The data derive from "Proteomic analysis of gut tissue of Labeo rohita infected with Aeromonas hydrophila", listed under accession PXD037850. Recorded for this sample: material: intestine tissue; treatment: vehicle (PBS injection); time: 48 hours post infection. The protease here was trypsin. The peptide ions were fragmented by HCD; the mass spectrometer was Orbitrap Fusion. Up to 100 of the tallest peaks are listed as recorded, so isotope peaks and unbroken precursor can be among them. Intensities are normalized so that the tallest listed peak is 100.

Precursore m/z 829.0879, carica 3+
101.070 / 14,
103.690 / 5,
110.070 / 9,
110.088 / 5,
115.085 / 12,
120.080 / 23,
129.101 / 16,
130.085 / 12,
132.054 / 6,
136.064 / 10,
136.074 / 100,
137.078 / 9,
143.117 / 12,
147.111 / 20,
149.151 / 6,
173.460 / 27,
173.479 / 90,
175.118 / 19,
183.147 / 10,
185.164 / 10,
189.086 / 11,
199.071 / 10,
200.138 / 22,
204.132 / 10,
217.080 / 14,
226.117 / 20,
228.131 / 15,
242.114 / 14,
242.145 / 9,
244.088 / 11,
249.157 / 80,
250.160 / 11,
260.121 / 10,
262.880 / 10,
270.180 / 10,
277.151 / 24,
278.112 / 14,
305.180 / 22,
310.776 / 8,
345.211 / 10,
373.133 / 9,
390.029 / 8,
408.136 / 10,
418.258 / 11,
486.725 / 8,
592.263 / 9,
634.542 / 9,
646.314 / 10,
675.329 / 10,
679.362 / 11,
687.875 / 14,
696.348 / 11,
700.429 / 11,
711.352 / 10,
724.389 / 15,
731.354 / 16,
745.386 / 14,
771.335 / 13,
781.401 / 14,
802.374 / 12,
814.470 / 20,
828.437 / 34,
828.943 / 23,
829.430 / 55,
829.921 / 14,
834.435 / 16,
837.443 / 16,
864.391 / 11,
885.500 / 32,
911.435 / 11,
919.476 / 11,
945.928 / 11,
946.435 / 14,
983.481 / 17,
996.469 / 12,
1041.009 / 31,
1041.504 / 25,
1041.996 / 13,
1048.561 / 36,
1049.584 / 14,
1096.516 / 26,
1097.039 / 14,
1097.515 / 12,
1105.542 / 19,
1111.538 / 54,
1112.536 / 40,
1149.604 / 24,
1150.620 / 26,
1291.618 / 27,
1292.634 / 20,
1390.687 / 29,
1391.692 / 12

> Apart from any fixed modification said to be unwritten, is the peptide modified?
None to report.

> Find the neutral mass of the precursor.
By the relation M = (m/z − 1.00728) × 3, M is 2484.242 Da.

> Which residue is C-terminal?
K (lysine).

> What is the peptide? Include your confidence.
{"LYQDEYLAVVTEEEKEQITGK": 0.90}

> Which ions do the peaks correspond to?
136.074 immonium Y, 249.157 a2, 1041.009 y18++, 1390.687 y12, 1291.618 y11, 1096.516 y19-NH3++, 1041.504 y18++ M+1, 277.151 b2, 305.180 y3, 147.111 y1, 983.481 y17++, 129.101 y1-H2O, 837.443 y15++, 745.386 y13++, 101.070 immonium Q, 1041.996 y18++ M+2, 130.085 y1-NH3, 996.469 b8, 1391.692 y12 M+1, 250.160 a2 M+1, 418.258 y4, 408.136 int DEY, 270.180 int AVV, 646.314 y11++, 204.132 y2, 373.133 int QDE, 137.078 immonium Y M+1

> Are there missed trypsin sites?
Uncut after K15; total 1.

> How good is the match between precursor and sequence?
The error is +5.9 ppm relative to the theoretical m/z of 829.0830.